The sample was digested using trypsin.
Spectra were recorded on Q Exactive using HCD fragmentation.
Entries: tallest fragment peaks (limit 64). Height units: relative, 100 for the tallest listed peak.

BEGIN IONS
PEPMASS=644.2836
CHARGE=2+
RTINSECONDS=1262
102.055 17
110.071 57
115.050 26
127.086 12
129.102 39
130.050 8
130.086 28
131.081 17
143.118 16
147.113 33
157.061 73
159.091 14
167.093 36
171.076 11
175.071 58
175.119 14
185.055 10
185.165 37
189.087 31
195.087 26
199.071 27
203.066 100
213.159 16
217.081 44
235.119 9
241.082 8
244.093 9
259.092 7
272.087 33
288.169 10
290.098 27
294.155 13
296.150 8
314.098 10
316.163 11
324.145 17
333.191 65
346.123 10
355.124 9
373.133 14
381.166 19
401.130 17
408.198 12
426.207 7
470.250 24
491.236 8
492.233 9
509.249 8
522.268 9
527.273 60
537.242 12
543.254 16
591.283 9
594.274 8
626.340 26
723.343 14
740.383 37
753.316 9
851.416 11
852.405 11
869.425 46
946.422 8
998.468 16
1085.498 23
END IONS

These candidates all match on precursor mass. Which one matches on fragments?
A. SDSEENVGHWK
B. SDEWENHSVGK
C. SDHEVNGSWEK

Option A. The matched b and y ions number 12 for A, 4 for B and 4 for C.

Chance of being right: 0.99
Peak labels:
102.055 immonium E
110.071 immonium H
129.102 y1-H2O
130.086 y1-NH3
147.113 y1
159.091 immonium W
167.093 internal GH-CO
175.071 a2
185.055 b2-H2O
189.087 internal SE-CO
195.087 internal GH
199.071 internal SE-H2O
203.066 b2
217.081 internal SE
241.082 internal EE-H2O
244.093 internal EN
259.092 internal EE
272.087 b3-H2O
290.098 b3
294.155 internal VGH
296.150 internal HW-CO
316.163 y2-NH3
324.145 internal HW
333.191 y2
346.123 internal SEE
355.124 internal EEN-H2O
373.133 internal EEN
381.166 internal GHW
401.130 b4-H2O
408.198 internal NVGH
426.207 y7-H2O^2
470.250 y3
527.273 y4
543.254 y9^2
626.340 y5
740.383 y6
851.416 y7-H2O
852.405 y7-NH3
869.425 y7
998.468 y8
1085.498 y9